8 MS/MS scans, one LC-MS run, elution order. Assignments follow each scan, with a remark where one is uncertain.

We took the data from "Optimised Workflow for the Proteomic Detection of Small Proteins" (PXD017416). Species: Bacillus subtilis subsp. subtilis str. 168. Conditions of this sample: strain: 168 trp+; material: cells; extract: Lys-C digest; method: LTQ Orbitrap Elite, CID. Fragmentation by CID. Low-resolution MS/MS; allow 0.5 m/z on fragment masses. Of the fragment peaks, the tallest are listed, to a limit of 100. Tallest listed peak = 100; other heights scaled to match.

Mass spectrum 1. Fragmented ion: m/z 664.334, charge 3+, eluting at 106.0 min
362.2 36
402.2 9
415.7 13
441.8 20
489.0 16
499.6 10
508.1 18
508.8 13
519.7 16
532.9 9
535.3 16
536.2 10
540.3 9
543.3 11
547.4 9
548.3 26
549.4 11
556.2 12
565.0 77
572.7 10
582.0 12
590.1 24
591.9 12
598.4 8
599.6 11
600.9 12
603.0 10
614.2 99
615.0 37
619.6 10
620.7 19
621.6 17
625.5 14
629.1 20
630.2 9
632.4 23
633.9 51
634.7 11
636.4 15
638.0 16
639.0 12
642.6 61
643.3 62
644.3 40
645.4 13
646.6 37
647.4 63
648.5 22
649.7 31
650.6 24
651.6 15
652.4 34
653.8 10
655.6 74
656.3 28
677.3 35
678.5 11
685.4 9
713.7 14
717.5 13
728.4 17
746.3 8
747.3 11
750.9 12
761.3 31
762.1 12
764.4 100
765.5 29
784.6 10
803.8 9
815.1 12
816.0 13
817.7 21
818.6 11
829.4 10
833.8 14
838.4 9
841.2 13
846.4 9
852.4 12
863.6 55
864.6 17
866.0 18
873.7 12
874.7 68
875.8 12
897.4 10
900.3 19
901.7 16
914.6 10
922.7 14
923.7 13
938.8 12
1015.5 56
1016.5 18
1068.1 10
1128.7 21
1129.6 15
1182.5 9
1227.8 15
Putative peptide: [Carbamyl]-AERTLNTADIVSEWSQK [65%]
Peaks accounted for: 362.2: y3, 489.0: y8++, 548.3: y4, 549.4: y4 M+1, 565.0: b10++, 582.0: y10++, 614.2: b11++ or b5, 632.4: y11++, 677.3: y5, 678.5: y5 M+1, 728.4: b6, 747.3: y6-NH3, 764.4: y6, 765.5: y6 M+1, 829.4: b7, 846.4: y7-NH3, 863.6: y7, 864.6: y7 M+1, 874.7: y15++, 1015.5: b9, 1016.5: b9 M+1, 1128.7: b10, 1129.6: b10 M+1

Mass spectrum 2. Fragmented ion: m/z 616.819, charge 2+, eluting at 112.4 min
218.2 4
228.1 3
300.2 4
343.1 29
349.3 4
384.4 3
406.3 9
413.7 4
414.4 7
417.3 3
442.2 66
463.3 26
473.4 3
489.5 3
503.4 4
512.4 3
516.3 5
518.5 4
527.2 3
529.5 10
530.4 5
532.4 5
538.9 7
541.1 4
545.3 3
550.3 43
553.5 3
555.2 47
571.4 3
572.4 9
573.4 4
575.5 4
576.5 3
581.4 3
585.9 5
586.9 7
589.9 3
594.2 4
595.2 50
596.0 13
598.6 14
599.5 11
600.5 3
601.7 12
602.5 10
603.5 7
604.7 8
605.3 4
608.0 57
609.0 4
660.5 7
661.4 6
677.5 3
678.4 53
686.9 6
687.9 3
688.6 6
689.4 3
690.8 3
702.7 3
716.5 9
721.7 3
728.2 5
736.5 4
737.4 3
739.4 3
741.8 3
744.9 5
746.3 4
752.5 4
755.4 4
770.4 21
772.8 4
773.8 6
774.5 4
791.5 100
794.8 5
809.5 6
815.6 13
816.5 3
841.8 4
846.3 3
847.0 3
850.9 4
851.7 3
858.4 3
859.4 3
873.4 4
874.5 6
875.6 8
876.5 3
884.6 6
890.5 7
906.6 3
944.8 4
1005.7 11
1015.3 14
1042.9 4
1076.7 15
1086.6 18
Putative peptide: [Carbamyl]-LADVIQSGGMAK [90%]
Peaks accounted for: 218.2: y2, 228.1: b2, 343.1: b3, 349.3: y3, 406.3: y4, 414.4: a4, 442.2: b4, 463.3: y5, 532.4: y6-H2O, 550.3: y6, 555.2: b5, 608.0: precursor-H2O++, 660.5: y7-H2O, 678.4: y7, 752.5: b7-H2O, 770.4: b7, 791.5: y8, 809.5: b8-H2O, 884.6: b9, 890.5: y9, 1005.7: y10, 1015.3: b10, 1076.7: y11, 1086.6: b11

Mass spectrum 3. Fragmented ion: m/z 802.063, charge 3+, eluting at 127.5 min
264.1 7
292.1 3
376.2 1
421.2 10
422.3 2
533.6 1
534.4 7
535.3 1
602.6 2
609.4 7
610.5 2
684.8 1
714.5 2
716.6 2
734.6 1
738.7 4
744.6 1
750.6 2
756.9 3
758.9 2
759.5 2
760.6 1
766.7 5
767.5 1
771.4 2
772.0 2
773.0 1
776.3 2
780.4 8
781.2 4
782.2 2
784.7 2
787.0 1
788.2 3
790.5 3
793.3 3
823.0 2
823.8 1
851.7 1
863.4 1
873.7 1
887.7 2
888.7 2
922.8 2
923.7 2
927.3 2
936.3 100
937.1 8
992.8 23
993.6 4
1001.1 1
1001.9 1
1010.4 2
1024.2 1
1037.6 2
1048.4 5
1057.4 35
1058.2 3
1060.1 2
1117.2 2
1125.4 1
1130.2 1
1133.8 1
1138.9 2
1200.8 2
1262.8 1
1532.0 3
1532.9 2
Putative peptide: [Carbamidomethyl]-AYELPELPYAYDALEPHIDK [85%]
Peaks accounted for: 292.1: b2, 421.2: b3, 422.3: b3 M+1, 534.4: b4, 535.3: b4 M+1, 609.4: y5, 610.5: y5 M+1, 738.7: y6, 766.7: y13++, 887.7: y15++, 936.3: y16++, 992.8: y17++, 1057.4: y18++, 1532.0: y13, 1532.9: y13 M+1

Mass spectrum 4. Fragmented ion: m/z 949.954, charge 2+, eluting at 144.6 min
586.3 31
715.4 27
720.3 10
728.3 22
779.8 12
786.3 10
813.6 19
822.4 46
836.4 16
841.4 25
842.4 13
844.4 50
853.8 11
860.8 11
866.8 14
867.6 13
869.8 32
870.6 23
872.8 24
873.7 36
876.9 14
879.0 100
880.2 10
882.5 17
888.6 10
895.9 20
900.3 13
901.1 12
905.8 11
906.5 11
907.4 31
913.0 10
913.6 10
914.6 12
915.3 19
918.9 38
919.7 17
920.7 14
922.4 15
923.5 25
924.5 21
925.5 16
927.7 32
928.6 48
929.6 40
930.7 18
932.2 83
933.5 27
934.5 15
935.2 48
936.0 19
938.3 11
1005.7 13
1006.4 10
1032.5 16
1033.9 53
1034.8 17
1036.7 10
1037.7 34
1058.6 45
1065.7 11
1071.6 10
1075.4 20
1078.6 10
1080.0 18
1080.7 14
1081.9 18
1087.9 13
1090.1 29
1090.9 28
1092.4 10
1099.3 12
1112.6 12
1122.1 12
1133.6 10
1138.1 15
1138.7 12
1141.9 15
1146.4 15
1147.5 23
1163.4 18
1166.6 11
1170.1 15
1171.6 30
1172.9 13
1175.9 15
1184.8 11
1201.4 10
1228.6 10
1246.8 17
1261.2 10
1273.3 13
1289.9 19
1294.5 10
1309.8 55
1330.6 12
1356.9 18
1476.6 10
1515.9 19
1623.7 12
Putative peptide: [Carbamyl]-VIQDNDLTLEEYFEK [85%]
Peaks accounted for: 586.3: y4, 715.4: y5, 728.3: b6, 822.4: y13++, 841.4: b7, 842.4: b7 M+1, 844.4: y6, 879.0: y14++, 1058.6: y8, 1166.6: b10-H2O, 1171.6: y9, 1476.6: b12, 1515.9: y12

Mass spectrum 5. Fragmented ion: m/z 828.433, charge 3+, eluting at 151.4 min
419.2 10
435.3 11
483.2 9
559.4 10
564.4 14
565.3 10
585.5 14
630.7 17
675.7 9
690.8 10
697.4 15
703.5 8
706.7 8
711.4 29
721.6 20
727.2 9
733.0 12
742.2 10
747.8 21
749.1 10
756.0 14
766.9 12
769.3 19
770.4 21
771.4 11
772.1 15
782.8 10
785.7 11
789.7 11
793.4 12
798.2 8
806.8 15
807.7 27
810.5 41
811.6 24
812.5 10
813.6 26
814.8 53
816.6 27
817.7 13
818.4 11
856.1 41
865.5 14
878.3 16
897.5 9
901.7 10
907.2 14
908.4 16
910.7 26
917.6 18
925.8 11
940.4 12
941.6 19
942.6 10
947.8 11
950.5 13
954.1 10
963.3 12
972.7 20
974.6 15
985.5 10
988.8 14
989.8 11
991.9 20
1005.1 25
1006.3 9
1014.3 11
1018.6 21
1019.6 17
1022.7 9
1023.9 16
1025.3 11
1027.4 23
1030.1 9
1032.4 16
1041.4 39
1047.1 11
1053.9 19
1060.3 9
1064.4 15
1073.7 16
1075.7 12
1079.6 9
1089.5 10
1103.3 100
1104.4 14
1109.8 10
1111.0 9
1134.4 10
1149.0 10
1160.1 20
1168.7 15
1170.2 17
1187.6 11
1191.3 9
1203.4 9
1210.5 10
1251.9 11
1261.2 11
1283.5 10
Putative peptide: [Carbamyl]-AVIRTGEFTPYANC[Carbamidomethyl]ILQAGVLF [80%]
Peaks accounted for: 435.3: y4, 675.7: b12++, 917.6: b8, 925.8: b16++, 1018.6: b9, 1019.6: b9 M+1, 1025.3: b18++, 1053.9: b19++, 1103.3: b20++

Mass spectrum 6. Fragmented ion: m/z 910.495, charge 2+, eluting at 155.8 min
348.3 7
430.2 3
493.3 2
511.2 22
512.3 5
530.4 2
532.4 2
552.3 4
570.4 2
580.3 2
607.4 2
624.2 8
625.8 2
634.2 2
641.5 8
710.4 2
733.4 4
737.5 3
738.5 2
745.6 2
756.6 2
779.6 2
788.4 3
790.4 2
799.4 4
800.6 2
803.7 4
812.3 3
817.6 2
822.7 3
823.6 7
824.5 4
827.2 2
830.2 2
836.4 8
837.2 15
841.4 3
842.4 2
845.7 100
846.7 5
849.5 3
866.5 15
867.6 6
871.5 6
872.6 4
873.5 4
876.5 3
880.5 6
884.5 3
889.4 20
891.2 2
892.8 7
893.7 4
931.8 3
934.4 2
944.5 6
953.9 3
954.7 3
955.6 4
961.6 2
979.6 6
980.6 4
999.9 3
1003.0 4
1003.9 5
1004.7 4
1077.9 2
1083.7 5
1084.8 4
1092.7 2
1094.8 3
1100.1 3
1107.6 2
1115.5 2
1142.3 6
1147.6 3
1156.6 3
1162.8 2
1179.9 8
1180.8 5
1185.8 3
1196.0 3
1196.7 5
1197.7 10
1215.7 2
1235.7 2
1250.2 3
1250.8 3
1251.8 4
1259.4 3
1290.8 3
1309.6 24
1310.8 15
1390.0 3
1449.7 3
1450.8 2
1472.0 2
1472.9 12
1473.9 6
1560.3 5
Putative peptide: [Carbamyl]-SPQTLASLLELLYSNK [90%]
Peaks accounted for: 348.3: y3, 493.3: y4-H2O, 511.2: y4, 512.3: y4 M+1, 552.3: b5-H2O, 570.4: b5, 607.4: y5-NH3, 624.2: y5 or b6-NH3, 641.5: b6, 710.4: b7-H2O, 737.5: y6, 841.4: b8, 845.7: y15++, 849.5: y7-NH3, 866.5: y7, 867.6: y7 M+1, 954.7: b9, 961.6: y8-H2O, 979.6: y8, 1083.7: b10, 1084.8: b10 M+1, 1092.7: y9, 1179.9: y10, 1180.8: y10 M+1, 1196.7: b11, 1250.8: y11, 1309.6: b12, 1310.8: b12 M+1, 1472.9: b13, 1473.9: b13 M+1

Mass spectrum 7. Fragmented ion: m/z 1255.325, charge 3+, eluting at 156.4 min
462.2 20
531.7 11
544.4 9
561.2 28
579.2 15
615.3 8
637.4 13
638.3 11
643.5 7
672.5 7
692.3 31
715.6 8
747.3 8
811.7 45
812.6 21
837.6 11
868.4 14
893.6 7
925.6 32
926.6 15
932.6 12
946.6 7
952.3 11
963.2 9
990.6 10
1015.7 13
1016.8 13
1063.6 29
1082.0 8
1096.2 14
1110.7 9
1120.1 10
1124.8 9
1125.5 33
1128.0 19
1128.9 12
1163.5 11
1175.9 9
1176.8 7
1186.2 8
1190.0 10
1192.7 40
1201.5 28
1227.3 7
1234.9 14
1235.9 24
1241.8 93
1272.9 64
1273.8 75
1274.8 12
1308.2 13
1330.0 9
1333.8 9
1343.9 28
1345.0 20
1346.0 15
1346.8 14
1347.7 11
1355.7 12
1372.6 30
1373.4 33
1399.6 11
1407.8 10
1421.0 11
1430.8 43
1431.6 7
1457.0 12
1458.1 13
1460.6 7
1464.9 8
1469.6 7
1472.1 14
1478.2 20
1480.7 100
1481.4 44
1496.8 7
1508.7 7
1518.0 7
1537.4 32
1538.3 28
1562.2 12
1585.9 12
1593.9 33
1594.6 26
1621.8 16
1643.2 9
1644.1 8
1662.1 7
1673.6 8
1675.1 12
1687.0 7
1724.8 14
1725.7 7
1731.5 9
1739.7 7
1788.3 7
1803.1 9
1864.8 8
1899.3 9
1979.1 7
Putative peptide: [Carbamyl]-FSDSVLLTDETIKEIEDISELAPLHNPANIVGIK [80%]
Peaks accounted for: 643.5: y6, 672.5: y13++, 811.7: y8, 812.6: y8 M+1, 893.6: y17++, 925.6: y9, 926.6: y9 M+1, 932.6: b16++, 1015.7: y19++, 1124.8: y31+++, 1175.9: y11, 1176.8: y11 M+1, 1272.9: y12, 1308.2: y24++, 1343.9: y13, 1345.0: y13 M+1, 1372.6: y25++, 1457.0: y14, 1458.1: y14 M+1, 1464.9: a13, 1480.7: y27++, 1585.9: y15, 1593.9: y29++, 1621.8: b14, 1643.2: y30++, 1675.1: b30++, 1724.8: b31++, 1979.1: b17

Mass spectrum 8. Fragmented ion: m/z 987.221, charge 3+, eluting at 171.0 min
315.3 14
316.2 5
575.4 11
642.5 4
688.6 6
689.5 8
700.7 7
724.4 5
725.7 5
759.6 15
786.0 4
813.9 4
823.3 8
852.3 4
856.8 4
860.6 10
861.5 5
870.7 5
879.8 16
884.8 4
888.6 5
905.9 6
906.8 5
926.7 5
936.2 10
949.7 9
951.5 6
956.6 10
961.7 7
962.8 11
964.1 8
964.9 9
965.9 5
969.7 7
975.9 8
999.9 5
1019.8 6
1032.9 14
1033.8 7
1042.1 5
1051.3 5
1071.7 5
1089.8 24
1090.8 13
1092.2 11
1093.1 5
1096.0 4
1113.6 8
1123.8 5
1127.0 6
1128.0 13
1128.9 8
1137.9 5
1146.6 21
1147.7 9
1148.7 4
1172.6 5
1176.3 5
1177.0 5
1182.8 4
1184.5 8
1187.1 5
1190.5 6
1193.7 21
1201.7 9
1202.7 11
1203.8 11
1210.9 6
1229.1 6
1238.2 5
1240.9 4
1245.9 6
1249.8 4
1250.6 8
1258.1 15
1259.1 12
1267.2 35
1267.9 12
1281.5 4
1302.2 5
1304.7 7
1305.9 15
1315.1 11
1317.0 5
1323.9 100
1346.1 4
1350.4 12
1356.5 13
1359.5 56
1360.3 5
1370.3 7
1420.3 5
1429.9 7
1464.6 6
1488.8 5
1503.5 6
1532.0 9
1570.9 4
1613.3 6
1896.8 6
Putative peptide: [Carbamyl]-DGINSKDFLIGTLIGGIIGATTALFLAPK [75%]
Peaks accounted for: 315.3: y3, 575.4: y5, 688.6: y6, 759.6: y7, 823.3: b16++, 860.6: y8, 861.5: y8 M+1, 879.8: b17++, 936.2: b18++, 961.7: y9, 964.9: b19++, 1032.9: y10, 1033.8: y10 M+1, 1071.7: y11-H2O, 1089.8: y11, 1090.8: y11 M+1, 1092.2: b22-H2O++, 1128.0: b23-H2O++, 1146.6: b10, 1147.7: b10 M+1, 1202.7: y12, 1304.7: b12, 1429.9: y15